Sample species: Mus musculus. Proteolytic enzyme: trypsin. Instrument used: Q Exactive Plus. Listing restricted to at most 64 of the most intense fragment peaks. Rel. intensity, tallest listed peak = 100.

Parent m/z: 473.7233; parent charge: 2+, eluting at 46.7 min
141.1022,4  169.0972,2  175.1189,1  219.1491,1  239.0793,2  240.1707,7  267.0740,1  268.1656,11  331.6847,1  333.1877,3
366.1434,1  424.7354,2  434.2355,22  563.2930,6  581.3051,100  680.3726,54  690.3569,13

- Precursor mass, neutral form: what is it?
  The expression (m/z − 1.00728) × 2 evaluates to 945.432 Da.

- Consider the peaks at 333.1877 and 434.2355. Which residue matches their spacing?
  The observed gap, 101.0478, agrees with the residue mass of threonine (T), 101.0477.

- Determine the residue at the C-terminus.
  Arginine, R.

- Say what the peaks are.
  175.1189 y1; 333.1877 y3; 434.2355 y4; 581.3051 y5; 680.3726 y6; 267.0740 b2; 366.1434 b3; 563.2930 y5-H2O; 331.6847 y6-H2O^2; 169.0972 b2-H3PO4; 268.1656 b3-H3PO4; 239.0793 a2; 424.7354 precursor-H3PO4^2

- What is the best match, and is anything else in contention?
  S[Phospho]VVFTSAR
Est. probability: 0.99
Alternative assignments: none

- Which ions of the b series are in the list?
  b2 and b3.